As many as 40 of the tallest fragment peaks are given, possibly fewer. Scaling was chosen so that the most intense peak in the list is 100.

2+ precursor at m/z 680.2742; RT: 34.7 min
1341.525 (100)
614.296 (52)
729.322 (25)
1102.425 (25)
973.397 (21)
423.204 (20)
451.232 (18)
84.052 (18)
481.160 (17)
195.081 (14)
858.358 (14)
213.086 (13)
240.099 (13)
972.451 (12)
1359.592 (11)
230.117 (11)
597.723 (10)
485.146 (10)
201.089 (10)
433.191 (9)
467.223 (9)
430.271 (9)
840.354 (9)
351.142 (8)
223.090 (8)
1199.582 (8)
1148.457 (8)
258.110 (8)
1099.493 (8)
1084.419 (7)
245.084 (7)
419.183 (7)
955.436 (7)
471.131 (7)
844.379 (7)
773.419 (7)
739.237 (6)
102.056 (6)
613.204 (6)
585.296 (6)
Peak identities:
451.232  y3 +REF
614.296  y4 +Y
729.322  y5 +D
858.358  y6 +E
973.397  y7 +D
1102.425  y8 +E
258.110  b2 +QE
597.723  b9^2
840.354  y6-H2O
1084.419  y8-H2O
240.099  b2-H2O
485.146  b4-NH3
613.204  b5-H2O
230.117  a2
102.056  imm. E
Interpretation: QEEDEDYREF
Match probability: 99%
PTMs: none
Monoisotopic mass: 1358.5263 Da
Precursor error: +5.6 ppm
Matched intensity: 41%
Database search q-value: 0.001
Protein: Zinc finger protein 512 (ZNF512, Q96ME7)
Taxon: Homo sapiens
Residues whose order the peaks leave open: Q1-E2, R8-E9

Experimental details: In terms of species, the sample is from Homo sapiens. Recorded for this sample: strain: LCL 721.220; material: B-lymphoblast cell line; genotype: HLA-B*44:05 with tapasin; extract: MHC class I immunoaffinity purified peptides, acid eluted; fraction: 2. Proteolytic digestion was not part of the sample preparation. Source instrument: TripleTOF 5600.